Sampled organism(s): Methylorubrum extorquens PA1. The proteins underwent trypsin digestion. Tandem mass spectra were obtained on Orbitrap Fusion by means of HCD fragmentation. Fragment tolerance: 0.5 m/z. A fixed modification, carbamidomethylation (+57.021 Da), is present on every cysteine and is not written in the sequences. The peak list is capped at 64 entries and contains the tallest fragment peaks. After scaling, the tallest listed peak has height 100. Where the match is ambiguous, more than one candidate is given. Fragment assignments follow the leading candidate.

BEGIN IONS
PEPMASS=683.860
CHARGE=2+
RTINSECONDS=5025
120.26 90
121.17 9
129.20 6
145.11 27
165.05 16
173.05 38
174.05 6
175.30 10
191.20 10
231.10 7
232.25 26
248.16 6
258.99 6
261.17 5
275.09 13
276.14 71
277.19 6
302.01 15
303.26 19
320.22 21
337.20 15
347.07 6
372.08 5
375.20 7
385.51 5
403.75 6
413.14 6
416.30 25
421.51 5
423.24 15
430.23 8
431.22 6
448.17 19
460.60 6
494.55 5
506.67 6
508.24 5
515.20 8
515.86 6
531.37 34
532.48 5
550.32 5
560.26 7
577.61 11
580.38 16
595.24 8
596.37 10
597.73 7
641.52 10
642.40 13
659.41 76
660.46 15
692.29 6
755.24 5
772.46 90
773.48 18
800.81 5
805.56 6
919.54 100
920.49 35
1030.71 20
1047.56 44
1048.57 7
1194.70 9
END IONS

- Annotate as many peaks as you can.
  y1 +R 175.30 | y2 +G 232.25 | y3 +A 303.26 | y4 +L 416.30 | y5 +D 531.37 | y6 +Q 659.41 | y7 +I 772.46 | y8 +F 919.54 | y9 +Q 1047.56 | y10 +F 1194.70 | b2 +TA 173.05 | b3 +F 320.22 | b4 +Q 448.17 | b5 +F 595.24 | y6-NH3 642.40 | b4-H2O 430.23 | a2 145.11 | imm(F) 120.26 | y5 iso1 532.48 | y6 iso1 660.46 | y7 iso1 773.48 | y8 iso1 920.49 | y9 iso1 1048.57

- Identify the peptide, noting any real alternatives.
  TAFQFIQDLAGR
Match confidence: 0.99